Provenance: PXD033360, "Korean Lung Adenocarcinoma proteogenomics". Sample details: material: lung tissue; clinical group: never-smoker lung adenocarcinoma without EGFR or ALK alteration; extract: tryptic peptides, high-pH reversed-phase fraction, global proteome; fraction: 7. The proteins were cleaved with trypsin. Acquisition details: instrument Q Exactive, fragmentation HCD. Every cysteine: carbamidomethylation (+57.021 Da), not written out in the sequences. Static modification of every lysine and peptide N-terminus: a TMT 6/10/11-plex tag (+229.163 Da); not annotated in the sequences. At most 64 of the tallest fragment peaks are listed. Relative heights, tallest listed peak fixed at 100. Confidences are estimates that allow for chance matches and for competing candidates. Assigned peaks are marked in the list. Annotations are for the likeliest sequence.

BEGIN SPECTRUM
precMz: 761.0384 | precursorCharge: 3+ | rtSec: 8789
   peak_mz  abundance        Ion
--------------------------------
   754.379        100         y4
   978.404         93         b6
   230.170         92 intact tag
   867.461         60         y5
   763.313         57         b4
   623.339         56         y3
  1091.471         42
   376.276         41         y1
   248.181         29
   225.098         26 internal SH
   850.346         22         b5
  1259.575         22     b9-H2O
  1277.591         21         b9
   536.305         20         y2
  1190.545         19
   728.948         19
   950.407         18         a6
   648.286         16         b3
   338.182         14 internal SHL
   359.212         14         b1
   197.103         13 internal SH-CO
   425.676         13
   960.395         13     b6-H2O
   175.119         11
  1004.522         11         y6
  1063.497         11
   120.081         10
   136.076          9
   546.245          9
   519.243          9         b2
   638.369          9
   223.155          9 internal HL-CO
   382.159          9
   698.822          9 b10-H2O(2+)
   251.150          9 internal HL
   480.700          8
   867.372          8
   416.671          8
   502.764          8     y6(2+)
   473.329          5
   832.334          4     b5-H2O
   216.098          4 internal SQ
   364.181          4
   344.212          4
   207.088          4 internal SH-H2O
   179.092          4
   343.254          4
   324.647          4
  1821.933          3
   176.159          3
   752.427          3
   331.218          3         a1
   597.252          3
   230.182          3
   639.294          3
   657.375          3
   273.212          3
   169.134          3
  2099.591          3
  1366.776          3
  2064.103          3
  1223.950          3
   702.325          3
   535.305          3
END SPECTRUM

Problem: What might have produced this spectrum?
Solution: {"ECEDSQLVSHLMSCK": 0.99}